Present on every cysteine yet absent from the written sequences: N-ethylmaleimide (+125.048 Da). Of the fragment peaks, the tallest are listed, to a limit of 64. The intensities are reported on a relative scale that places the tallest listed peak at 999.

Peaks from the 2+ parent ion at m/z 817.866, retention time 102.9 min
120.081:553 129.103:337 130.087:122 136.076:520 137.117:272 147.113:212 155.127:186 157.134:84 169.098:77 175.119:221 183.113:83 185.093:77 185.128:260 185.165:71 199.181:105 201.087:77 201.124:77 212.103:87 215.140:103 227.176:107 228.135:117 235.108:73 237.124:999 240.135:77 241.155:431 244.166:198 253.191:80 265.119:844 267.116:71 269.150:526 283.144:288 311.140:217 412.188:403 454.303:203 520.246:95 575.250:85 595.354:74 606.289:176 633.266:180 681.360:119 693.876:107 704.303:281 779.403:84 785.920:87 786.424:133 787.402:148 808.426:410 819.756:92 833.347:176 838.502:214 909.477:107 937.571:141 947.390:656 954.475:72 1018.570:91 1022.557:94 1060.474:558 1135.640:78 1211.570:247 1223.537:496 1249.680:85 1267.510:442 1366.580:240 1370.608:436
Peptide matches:
1. TYFYLNEATCER [0.99]
Mods: only the fixed ones
Matched intensity: 49%
Bond coverage: 8 of 11
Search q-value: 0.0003
Protein: Proline dehydrogenase 1, mitochondrial (slgA, Q04499)
Protein positions: 260-271
Protein's organism: Drosophila melanogaster
Neutral mass: 1633.717 Da
Residues whose order the peaks leave open: T1-Y2, T9-E11
Peak assignments:
120.081 553 imm F
129.103 337 ?
130.087 122 ?
136.076 520 imm Y
137.117 272 ?
147.113 212 ?
155.127 186 ?
157.134 84 ?
169.098 77 ?
175.119 221 y1
183.113 83 ?
185.093 77 ?
185.128 260 ?
185.165 71 ?
199.181 105 ?
201.087 77 int(EA)
201.124 77 ?
212.103 87 ?
215.140 103 ?
227.176 107 ?
228.135 117 int(LN)
235.108 73 ?
237.124 999 a2
240.135 77 ?
241.155 431 ?
244.166 198 ?
253.191 80 ?
265.119 844 b2
267.116 71 ?
269.150 526 ?
283.144 288 int(YF-CO)
311.140 217 int(YF)
412.188 403 b3
454.303 203 ?
520.246 95 ?
575.250 85 b4
595.354 74 ?
606.289 176 ?
633.266 180 y4
681.360 119 ?
693.876 107 ?
704.303 281 y5
779.403 84 ?
785.920 87 ?
786.424 133 ?
787.402 148 ?
808.426 410 ?
819.756 92 ?
833.347 176 y6
838.502 214 ?
909.477 107 ?
937.571 141 ?
947.390 656 y7
954.475 72 ?
1018.570 91 ?
1022.557 94 ?
1060.474 558 y8
1135.640 78 ?
1211.570 247 ?
1223.537 496 y9
1249.680 85 ?
1267.510 442 ?
1366.580 240 ?
1370.608 436 y10

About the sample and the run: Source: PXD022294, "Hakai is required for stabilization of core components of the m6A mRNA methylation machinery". The analysed material came from Drosophila melanogaster. Sample details: strain: S2R+; material: cells; silac mix: Hakai knockdown (heavy) vs lacZ control knockdown (light), forward. Digestion was done with trypsin. Spectra from Q Exactive Plus, fragmentation method HCD.